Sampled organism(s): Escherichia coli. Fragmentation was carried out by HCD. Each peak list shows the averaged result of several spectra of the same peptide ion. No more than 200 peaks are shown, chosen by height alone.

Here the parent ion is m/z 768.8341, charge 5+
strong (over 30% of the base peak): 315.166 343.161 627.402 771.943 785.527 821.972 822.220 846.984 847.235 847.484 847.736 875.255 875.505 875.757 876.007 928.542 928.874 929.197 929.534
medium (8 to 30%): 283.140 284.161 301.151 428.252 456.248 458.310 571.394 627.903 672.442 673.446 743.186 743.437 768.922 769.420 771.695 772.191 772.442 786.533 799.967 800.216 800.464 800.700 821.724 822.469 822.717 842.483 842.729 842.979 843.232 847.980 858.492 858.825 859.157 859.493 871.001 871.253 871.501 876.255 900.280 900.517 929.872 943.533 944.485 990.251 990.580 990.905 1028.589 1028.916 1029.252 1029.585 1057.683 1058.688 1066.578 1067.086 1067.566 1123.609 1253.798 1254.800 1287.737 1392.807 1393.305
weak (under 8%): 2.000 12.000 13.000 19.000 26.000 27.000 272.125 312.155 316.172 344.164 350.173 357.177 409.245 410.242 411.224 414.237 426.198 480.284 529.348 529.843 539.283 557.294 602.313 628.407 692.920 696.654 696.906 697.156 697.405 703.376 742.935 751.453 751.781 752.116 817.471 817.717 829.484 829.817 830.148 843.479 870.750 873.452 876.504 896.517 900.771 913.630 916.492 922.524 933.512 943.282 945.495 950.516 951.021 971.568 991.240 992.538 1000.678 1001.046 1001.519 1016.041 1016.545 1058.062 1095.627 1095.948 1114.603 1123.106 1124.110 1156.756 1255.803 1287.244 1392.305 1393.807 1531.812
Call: AGDVITSLN[+0.9840]GKPISSFAALRAQVGTMPVGSKLTLGLLR
Confidence: high, 99%
Next best: nothing close
Cleavages seen: 20 of 37; From protein: Periplasmic serine endoprotease DegP (degP, P0C0V0); Organism: Escherichia coli; Order taken from the database: A1-V4, S7-L8, G10-K11, P12-I13, A17-G24, G29-S30, G35-R38
Peak identities:
| m/z | ion |
|---|---|
| 272.13 | internal-GDV |
| 301.15 | internal-N[+0.9840]GK |
| 315.17 | a4+ |
| 316.17 | a4+ isotope |
| 343.16 | b4+ |
| 344.16 | b4+ isotope |
| 414.24 | internal-LN[+0.9840]GK |
| 428.25 | a5+ |
| 456.25 | b5+ |
| 458.31 | y4+ |
| 529.35 | y10++ |
| 529.84 | y10++ isotope |
| 539.28 | b6-H2O+ |
| 557.29 | b6+ |
| 571.39 | y5+ |
| 627.40 | y12++ |
| 627.90 | y12++ isotope |
| 628.41 | y12++ 2nd isotope |
| 672.44 | y6+ |
| 673.45 | y6+ isotope |
| 692.92 | y13++ |
| 743.44 | y14++ |
| 751.45 | y22+++ |
| 751.78 | y22+++ isotope |
| 752.12 | y22+++ 2nd isotope |
| 785.53 | y7+ |
| 786.53 | y7+ isotope |
| 800.46 | y23+++ |
| 829.48 | y24+++ |
| 829.82 | y24+++ isotope |
| 830.15 | y24+++ 2nd isotope |
| 858.49 | y25+++ |
| 858.83 | y25+++ isotope |
| 859.16 | y25+++ 2nd isotope |
| 859.49 | y25+++ 3rd isotope |
| 913.63 | y8+ |
| 928.54 | y27+++ |
| 928.87 | y27+++ isotope |
| 929.20 | y27+++ 2nd isotope |
| 929.53 | y27+++ 3rd isotope |
| 990.25 | y29+++ |
| 990.58 | y29+++ isotope |
| 990.91 | y29+++ 2nd isotope |
| 991.24 | y29+++ 3rd isotope |
| 1028.59 | y30+++ |
| 1028.92 | y30+++ isotope |
| 1029.25 | y30+++ 2nd isotope |
| 1029.59 | y30+++ 3rd isotope |
| 1057.68 | y10+ |
| 1058.69 | y10+ isotope |
| 1156.76 | y11+ |
| 1253.80 | y12+ |
| 1254.80 | y12+ isotope |
| 1255.80 | y12+ 2nd isotope |
| 1287.24 | y25++ |
| 1287.74 | y25++ isotope |
| 1392.31 | y27++ |
| 1392.81 | y27++ isotope |
| 1393.31 | y27++ 2nd isotope |
| 1393.81 | y27++ 3rd isotope |